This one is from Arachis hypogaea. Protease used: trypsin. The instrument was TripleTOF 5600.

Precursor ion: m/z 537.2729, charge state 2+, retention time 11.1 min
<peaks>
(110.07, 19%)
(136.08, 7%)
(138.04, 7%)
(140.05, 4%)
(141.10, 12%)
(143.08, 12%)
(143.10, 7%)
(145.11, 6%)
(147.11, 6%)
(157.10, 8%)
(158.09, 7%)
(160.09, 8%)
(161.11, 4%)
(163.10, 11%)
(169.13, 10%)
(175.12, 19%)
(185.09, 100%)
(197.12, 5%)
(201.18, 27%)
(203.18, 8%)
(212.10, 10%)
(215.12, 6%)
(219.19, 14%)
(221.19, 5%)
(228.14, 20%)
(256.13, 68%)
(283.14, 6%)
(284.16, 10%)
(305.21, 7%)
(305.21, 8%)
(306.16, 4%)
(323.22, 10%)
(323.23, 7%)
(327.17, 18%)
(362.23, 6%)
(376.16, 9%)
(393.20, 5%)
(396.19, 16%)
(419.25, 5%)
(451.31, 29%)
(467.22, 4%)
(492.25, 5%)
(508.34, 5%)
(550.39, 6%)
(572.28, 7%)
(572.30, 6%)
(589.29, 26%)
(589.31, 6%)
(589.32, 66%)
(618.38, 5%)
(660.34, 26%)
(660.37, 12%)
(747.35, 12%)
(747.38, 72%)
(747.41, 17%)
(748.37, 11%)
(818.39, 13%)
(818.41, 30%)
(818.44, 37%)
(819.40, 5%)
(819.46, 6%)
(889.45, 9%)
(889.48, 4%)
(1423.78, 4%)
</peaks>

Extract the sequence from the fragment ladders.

Precursor at m/z 537.2729 and 2+, hence neutral mass 1072.531 Da.

y ions in order from the C-terminus, measured from water plus a proton (19.018):
y1 175.12: +156.10 = R
y2 306.16: +131.04 = M
y(n) 492.25: +186.09 = a gap that may be W, or S + V (this step gives no order)
y(n) 589.31: +97.06 = P
y(n) 660.34: +71.03 = A
y(n) 747.38: +87.04 = S
y(n) 818.41: +71.03 = A
y(n) 889.45: +71.04 = A
What is left from the last y ion to MH+: 184.09 = a gap that may be P + S (this step gives no order)

b series, N-terminal residue first, counted from a proton (1.007):
b2 185.09: +184.08 = a gap that may be P + S (this step gives no order)
b3 256.13: +71.04 = A
b4 327.17: +71.04 = A

That gives [gap 184.08]AASAP[gap 186.09]MR; these steps do not settle the rest.

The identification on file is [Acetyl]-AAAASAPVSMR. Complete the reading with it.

[Acetyl]-AA weighs 184.085, for the gap of 184.08.
VS weighs 186.100, for the gap of 186.09.
Peptide mass: 1072.534 Da (calculated).

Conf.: confident, 99%
Fragment ions:
175.12 y1 +R
306.16 y2 +M
492.25 y4 +VS
589.31 y5 +P
660.34 y6 +A
747.38 y7 +S
818.41 y8 +A
889.45 y9 +A
185.09 b2 +[Acetyl]-AA
256.13 b3 +A
327.17 b4 +A
376.16 y3-17
572.28 y5-17
396.19 b5-18
467.22 b6-18
157.10 a2
228.14 a3
143.08 int. AA
284.16 int. PVS